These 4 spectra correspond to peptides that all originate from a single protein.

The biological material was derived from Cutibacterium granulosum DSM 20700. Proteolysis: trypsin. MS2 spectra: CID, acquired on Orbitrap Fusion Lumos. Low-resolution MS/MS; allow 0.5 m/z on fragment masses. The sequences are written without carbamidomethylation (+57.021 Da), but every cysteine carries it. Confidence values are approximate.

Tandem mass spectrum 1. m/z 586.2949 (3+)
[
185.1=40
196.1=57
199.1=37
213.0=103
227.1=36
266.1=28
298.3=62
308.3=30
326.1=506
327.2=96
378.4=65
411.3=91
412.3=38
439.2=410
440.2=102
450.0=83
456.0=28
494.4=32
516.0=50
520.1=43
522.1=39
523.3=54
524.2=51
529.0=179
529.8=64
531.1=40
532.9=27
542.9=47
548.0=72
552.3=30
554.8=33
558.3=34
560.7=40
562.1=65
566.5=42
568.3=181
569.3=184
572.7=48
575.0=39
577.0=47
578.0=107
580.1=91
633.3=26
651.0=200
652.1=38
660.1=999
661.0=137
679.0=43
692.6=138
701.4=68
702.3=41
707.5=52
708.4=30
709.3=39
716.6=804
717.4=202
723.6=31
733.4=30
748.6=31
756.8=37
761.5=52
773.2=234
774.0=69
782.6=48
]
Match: DPIIFDTGHQSYVHK
Confidence: 0.99
Competing matches: none close
Marked peaks:
[
185.1=40 <a2>
196.1=57 <unknown>
199.1=37 <unknown>
213.0=103 <b2>
227.1=36 <unknown>
266.1=28 <unknown>
298.3=62 <unknown>
308.3=30 <unknown>
326.1=506 <b3>
327.2=96 <unknown>
378.4=65 <unknown>
411.3=91 <a4>
412.3=38 <unknown>
439.2=410 <b4>
440.2=102 <b4 M+1>
450.0=83 <y7^2>
456.0=28 <unknown>
494.4=32 <unknown>
516.0=50 <unknown>
520.1=43 <unknown>
522.1=39 <unknown>
523.3=54 <unknown>
524.2=51 <unknown>
529.0=179 <y9^2>
529.8=64 <unknown>
531.1=40 <unknown>
532.9=27 <unknown>
542.9=47 <unknown>
548.0=72 <unknown>
552.3=30 <unknown>
554.8=33 <unknown>
558.3=34 <unknown>
560.7=40 <unknown>
562.1=65 <unknown>
566.5=42 <unknown>
568.3=181 <b5-H2O>
569.3=184 <unknown>
572.7=48 <unknown>
575.0=39 <unknown>
577.0=47 <unknown>
578.0=107 <unknown>
580.1=91 <unknown>
633.3=26 <y5>
651.0=200 <y11-H2O^2>
652.1=38 <unknown>
660.1=999 <y11^2>
661.0=137 <unknown>
679.0=43 <unknown>
692.6=138 <unknown>
701.4=68 <b6>
702.3=41 <b6 M+1>
707.5=52 <unknown>
708.4=30 <unknown>
709.3=39 <unknown>
716.6=804 <y12^2>
717.4=202 <unknown>
723.6=31 <unknown>
733.4=30 <unknown>
748.6=31 <unknown>
756.8=37 <unknown>
761.5=52 <unknown>
773.2=234 <y13^2>
774.0=69 <unknown>
782.6=48 <unknown>
]

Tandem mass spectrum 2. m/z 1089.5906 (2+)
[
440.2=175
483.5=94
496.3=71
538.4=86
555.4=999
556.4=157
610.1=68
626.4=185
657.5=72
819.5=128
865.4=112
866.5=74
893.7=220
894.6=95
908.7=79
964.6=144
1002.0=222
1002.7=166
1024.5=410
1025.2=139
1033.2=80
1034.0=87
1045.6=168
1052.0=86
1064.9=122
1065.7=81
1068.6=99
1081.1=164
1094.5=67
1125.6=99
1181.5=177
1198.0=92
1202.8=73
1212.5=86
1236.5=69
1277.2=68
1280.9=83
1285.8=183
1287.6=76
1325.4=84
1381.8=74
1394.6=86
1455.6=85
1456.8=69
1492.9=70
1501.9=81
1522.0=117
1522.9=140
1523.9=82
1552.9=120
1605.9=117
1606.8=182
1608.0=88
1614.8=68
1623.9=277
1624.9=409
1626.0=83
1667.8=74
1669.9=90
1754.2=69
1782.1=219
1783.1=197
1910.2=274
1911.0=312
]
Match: RIGLDAPGIAESVNQFLQHI
Confidence: 0.99
Competing matches: none close
Marked peaks:
[
440.2=175 <b4>
483.5=94 <unknown>
496.3=71 <unknown>
538.4=86 <b5-NH3>
555.4=999 <b5>
556.4=157 <b5 M+1>
610.1=68 <unknown>
626.4=185 <b6>
657.5=72 <y5>
819.5=128 <unknown>
865.4=112 <unknown>
866.5=74 <unknown>
893.7=220 <b9>
894.6=95 <b9 M+1>
908.7=79 <unknown>
964.6=144 <b10>
1002.0=222 <unknown>
1002.7=166 <unknown>
1024.5=410 <b19^2>
1025.2=139 <unknown>
1033.2=80 <unknown>
1034.0=87 <unknown>
1045.6=168 <unknown>
1052.0=86 <unknown>
1064.9=122 <unknown>
1065.7=81 <a11>
1068.6=99 <y9-NH3>
1081.1=164 <unknown>
1094.5=67 <unknown>
1125.6=99 <unknown>
1181.5=177 <unknown>
1198.0=92 <unknown>
1202.8=73 <unknown>
1212.5=86 <unknown>
1236.5=69 <unknown>
1277.2=68 <unknown>
1280.9=83 <unknown>
1285.8=183 <y11>
1287.6=76 <unknown>
1325.4=84 <unknown>
1381.8=74 <y12-NH3>
1394.6=86 <unknown>
1455.6=85 <y13>
1456.8=69 <unknown>
1492.9=70 <unknown>
1501.9=81 <unknown>
1522.0=117 <b15>
1522.9=140 <unknown>
1523.9=82 <unknown>
1552.9=120 <y14>
1605.9=117 <y15-H2O>
1606.8=182 <y15-NH3>
1608.0=88 <y15-NH3 M+1>
1614.8=68 <unknown>
1623.9=277 <y15>
1624.9=409 <unknown>
1626.0=83 <unknown>
1667.8=74 <unknown>
1669.9=90 <unknown>
1754.2=69 <a17>
1782.1=219 <b17>
1783.1=197 <b17 M+1>
1910.2=274 <b18>
1911.0=312 <b18 M+1>
]

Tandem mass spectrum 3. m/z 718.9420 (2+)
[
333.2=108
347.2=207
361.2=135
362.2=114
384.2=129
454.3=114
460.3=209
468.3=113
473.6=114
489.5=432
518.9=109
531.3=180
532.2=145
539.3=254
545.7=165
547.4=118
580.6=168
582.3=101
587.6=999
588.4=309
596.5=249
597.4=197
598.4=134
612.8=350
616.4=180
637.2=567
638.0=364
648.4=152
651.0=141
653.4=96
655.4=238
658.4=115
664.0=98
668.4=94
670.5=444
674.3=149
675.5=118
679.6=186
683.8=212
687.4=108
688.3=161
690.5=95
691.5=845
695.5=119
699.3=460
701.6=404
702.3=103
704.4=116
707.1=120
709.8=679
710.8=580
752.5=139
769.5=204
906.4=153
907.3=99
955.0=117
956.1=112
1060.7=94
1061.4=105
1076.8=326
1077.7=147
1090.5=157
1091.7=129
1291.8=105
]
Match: FGRPVIVHAITVK
Confidence: 0.99
Competing matches: none close
Marked peaks:
[
333.2=108 <a3>
347.2=207 <y3>
361.2=135 <b3>
362.2=114 <unknown>
384.2=129 <y7^2>
454.3=114 <unknown>
460.3=209 <y4>
468.3=113 <unknown>
473.6=114 <unknown>
489.5=432 <b9^2>
518.9=109 <unknown>
531.3=180 <y5>
532.2=145 <unknown>
539.3=254 <b5-H2O>
545.7=165 <unknown>
547.4=118 <unknown>
580.6=168 <unknown>
582.3=101 <unknown>
587.6=999 <unknown>
588.4=309 <unknown>
596.5=249 <unknown>
597.4=197 <unknown>
598.4=134 <unknown>
612.8=350 <unknown>
616.4=180 <unknown>
637.2=567 <unknown>
638.0=364 <unknown>
648.4=152 <unknown>
651.0=141 <unknown>
653.4=96 <b6-NH3>
655.4=238 <unknown>
658.4=115 <unknown>
664.0=98 <unknown>
668.4=94 <y6>
670.5=444 <b6>
674.3=149 <unknown>
675.5=118 <unknown>
679.6=186 <unknown>
683.8=212 <unknown>
687.4=108 <unknown>
688.3=161 <unknown>
690.5=95 <unknown>
691.5=845 <unknown>
695.5=119 <unknown>
699.3=460 <unknown>
701.6=404 <unknown>
702.3=103 <unknown>
704.4=116 <unknown>
707.1=120 <unknown>
709.8=679 <prec-H2O^2>
710.8=580 <unknown>
752.5=139 <b7-NH3>
769.5=204 <b7>
906.4=153 <b8>
907.3=99 <b8 M+1>
955.0=117 <unknown>
956.1=112 <unknown>
1060.7=94 <unknown>
1061.4=105 <unknown>
1076.8=326 <y10>
1077.7=147 <y10 M+1>
1090.5=157 <b10>
1091.7=129 <unknown>
1291.8=105 <unknown>
]

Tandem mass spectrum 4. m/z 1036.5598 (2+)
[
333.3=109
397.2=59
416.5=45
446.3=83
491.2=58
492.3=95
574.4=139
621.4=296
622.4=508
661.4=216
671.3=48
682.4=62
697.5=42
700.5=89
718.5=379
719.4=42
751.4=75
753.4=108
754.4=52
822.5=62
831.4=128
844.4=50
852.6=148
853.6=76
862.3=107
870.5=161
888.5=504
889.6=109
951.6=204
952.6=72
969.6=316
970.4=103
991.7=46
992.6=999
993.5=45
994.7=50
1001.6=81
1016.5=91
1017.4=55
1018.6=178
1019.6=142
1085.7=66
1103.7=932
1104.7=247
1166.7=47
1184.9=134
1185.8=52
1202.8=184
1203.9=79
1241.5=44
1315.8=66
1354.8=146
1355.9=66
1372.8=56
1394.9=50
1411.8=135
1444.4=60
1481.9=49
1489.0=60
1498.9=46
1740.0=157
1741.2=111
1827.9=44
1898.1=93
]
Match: AVVSVEDGLVSQGLGSQLSAR
Confidence: 0.99
Competing matches: none close
Marked peaks:
[
333.3=109 <y3>
397.2=59 <unknown>
416.5=45 <unknown>
446.3=83 <y4>
491.2=58 <unknown>
492.3=95 <unknown>
574.4=139 <y5>
621.4=296 <unknown>
622.4=508 <unknown>
661.4=216 <y6>
671.3=48 <unknown>
682.4=62 <b7-H2O>
697.5=42 <unknown>
700.5=89 <b7>
718.5=379 <y7>
719.4=42 <y7 M+1>
751.4=75 <unknown>
753.4=108 <unknown>
754.4=52 <unknown>
822.5=62 <unknown>
831.4=128 <y8>
844.4=50 <unknown>
852.6=148 <b9-H2O>
853.6=76 <b9-H2O M+1>
862.3=107 <unknown>
870.5=161 <b9>
888.5=504 <y9>
889.6=109 <y9 M+1>
951.6=204 <b10-H2O or y19^2>
952.6=72 <unknown>
969.6=316 <b10>
970.4=103 <b10 M+1>
991.7=46 <unknown>
992.6=999 <unknown>
993.5=45 <unknown>
994.7=50 <unknown>
1001.6=81 <unknown>
1016.5=91 <y10>
1017.4=55 <y10 M+1>
1018.6=178 <unknown>
1019.6=142 <unknown>
1085.7=66 <y11-H2O>
1103.7=932 <y11>
1104.7=247 <y11 M+1>
1166.7=47 <b12-H2O>
1184.9=134 <b12 or y12-H2O>
1185.8=52 <unknown>
1202.8=184 <y12>
1203.9=79 <y12 M+1>
1241.5=44 <unknown>
1315.8=66 <y13>
1354.8=146 <b14>
1355.9=66 <unknown>
1372.8=56 <y14>
1394.9=50 <b15-NH3>
1411.8=135 <b15>
1444.4=60 <unknown>
1481.9=49 <b16-NH3>
1489.0=60 <unknown>
1498.9=46 <b16>
1740.0=157 <b18>
1741.2=111 <b18 M+1>
1827.9=44 <unknown>
1898.1=93 <b20>
]

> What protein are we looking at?
1-deoxy-D-xylulose-5-phosphate synthase (dxs, U1FGB3).

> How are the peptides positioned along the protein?
DPIIFDTGHQSYVHK (65-79), FGRPVIVHAITVK (271-283), AVVSVEDGLVSQGLGSQLSAR (551-571), RIGLDAPGIAESVNQFLQHI (602-621).

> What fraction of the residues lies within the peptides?
Residue count: 69 covered of 621 total (11%).